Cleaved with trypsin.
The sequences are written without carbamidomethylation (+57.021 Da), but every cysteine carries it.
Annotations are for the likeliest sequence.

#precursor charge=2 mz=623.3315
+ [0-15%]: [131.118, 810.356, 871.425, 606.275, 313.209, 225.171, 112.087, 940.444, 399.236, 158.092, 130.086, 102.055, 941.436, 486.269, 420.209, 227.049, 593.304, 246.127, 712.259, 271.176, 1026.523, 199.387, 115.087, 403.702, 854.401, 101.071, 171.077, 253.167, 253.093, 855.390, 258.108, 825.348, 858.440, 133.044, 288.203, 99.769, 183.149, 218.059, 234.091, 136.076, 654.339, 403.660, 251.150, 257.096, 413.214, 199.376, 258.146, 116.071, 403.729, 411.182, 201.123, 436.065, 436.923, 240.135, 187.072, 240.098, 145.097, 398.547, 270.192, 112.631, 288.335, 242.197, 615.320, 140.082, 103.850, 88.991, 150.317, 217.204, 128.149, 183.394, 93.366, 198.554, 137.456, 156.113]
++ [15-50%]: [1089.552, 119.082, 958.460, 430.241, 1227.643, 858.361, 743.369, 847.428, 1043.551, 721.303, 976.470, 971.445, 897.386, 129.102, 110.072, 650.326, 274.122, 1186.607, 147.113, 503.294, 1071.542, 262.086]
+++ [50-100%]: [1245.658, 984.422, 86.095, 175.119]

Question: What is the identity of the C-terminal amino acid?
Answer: Arginine, written R.

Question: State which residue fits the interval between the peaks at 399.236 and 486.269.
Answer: The gap amounts to 87.033; the matching residue is serine (S) at residue mass 87.032.

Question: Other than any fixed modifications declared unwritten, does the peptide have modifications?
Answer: Negative.

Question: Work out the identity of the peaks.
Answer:
175.119  y1 +R
288.203  y2 +I
503.294  y4 +QS
847.428  y7 +SQE
976.470  y8 +E
1089.552  y9 +L
270.192  b2 +RL
399.236  b3 +E
486.269  b4 +S
743.369  b6 +QE
871.425  b7 +Q
958.460  b8 +S
1071.542  b9 +I
158.092  y1-NH3
271.176  y2-NH3
253.167  b2-NH3
854.401  b7-NH3
940.444  b8-H2O
941.436  b8-NH3
242.197  a2
1043.551  a9
1245.658  precursor
86.095  imm(L/I)
101.071  imm(Q)
102.055  imm(E)
112.087  imm(R-NH3)

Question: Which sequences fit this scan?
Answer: RLESQEQSIR
Est. probability: 0.99
Apparently also in the isolation window: ICLHDGESGEK, 2+, precursor 622.78. Ions: y1 147.113, b2 274.122, y4 420.209, y6 606.275, y7 721.303, y8 858.361, y9 971.445